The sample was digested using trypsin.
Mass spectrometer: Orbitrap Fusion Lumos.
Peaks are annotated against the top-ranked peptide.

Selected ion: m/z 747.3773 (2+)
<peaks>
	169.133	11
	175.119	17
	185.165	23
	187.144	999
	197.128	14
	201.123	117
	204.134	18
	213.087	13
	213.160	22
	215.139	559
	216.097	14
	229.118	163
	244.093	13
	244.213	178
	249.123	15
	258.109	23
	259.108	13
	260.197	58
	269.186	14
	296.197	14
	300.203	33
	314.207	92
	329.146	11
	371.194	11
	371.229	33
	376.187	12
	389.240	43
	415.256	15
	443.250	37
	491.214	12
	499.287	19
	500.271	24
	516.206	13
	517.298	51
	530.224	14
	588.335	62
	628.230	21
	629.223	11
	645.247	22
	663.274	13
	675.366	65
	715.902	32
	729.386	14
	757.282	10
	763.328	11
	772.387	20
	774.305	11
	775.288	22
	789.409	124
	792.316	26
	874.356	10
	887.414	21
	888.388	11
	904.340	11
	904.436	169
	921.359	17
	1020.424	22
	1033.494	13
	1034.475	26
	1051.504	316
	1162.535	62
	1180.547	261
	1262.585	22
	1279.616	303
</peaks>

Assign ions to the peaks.
260.197 = y2 +IK, 389.240 = y3 +E, 517.298 = y4 +Q, 588.335 = y5 +A, 675.366 = y6 +S, 789.409 = y7 +N, 904.436 = y8 +D, 1051.504 = y9 +F, 1180.547 = y10 +E, 1279.616 = y11 +V, 215.139 = b2 +TI, 314.207 = b3 +V, 443.250 = b4 +E, 371.229 = y3-H2O, 499.287 = y4-H2O, 500.271 = y4-NH3, 772.387 = y7-NH3, 887.414 = y8-NH3, 1033.494 = y9-H2O, 1034.475 = y9-NH3, 1162.535 = y10-H2O, 1262.585 = y11-NH3, 197.128 = b2-H2O, 296.197 = b3-H2O, 187.144 = a2, 415.256 = a4, 185.165 = int IV-CO, 201.123 = int VE-CO, 213.160 = int IV, 229.118 = int VE, 258.109 = int QE, 329.146 = int AQE, 371.194 = int QEI, 376.187 = int VEF, 491.214 = int VEFD

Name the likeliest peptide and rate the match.
TIVEFDNSAQEIK
Probability correct: 0.99

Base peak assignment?
At m/z 187.144 the ion is a2, which denotes the first 2 residues (TI), charge 1+, minus CO.

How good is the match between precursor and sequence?
We calculate m/z 747.3777, so the error is -0.6 ppm.